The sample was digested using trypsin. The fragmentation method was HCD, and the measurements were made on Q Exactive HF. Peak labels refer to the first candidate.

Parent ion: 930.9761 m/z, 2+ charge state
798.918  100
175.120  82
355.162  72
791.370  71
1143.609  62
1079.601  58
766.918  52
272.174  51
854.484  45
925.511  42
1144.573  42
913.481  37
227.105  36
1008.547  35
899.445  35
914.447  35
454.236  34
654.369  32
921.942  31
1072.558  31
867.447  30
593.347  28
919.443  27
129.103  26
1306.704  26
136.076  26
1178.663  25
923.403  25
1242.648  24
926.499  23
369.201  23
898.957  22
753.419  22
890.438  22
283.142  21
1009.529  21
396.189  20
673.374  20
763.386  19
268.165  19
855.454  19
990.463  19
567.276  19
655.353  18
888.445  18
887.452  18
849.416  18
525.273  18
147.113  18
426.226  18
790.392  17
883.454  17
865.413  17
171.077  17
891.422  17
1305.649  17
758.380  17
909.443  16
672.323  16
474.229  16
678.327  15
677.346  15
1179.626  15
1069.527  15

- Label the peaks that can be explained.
  y1 (175.12), y2 (369.20), y5 (654.37), y7 (854.48), y8 (925.51), y9 (1072.56), y10 (1143.61), y11 (1242.65), y14^2 (798.92), y10-CH4SO (1079.60), y11-CH4SO (1178.66), y12-NH3^2 (677.35), y14-CH4SO^2 (766.92), y14-NH3^2 (790.39), int PEQ (355.16), imm. Y (136.08)

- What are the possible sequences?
  YTPEQVAM(ox)ATVTALH(cam)R (high, 90%)

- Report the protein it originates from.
  Fructose-bisphosphate aldolase B (ALDOB, P05062), residues 244 to 259.

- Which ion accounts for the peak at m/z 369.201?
  m/z: 369.201 | Ion: y2 | Description: the last 2 residues (HR), charge 1+

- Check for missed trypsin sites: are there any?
  None present.